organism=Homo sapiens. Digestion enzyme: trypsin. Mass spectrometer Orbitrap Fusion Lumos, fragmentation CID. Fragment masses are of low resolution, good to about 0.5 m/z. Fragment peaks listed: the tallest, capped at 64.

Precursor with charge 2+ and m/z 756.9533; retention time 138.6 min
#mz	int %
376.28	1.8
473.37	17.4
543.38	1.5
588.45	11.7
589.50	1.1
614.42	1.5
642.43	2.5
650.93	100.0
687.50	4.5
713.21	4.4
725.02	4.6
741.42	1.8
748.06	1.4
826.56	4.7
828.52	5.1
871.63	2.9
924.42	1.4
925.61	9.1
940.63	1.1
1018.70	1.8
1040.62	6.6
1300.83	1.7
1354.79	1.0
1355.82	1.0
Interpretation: IVPGQFLAVDPK[+229.1629]
Confidence: near certain, 99%
Mods: a TMT 6/10/11-plex tag on K12
Calculated monoisotopic mass: 1511.8915 Da
Precursor error: +0.4 ppm
Protein: Splicing factor 3B subunit 3 (SF3B3, Q15393)
Precursor neutral mass: 1511.892 Da
Explained peaks:
376.28,y1
473.37,y2
588.45,y3
589.50,y3 M+1
642.43,b6
650.93,y10++
687.50,y4
826.56,b8
871.63,y6
925.61,b9
1040.62,b10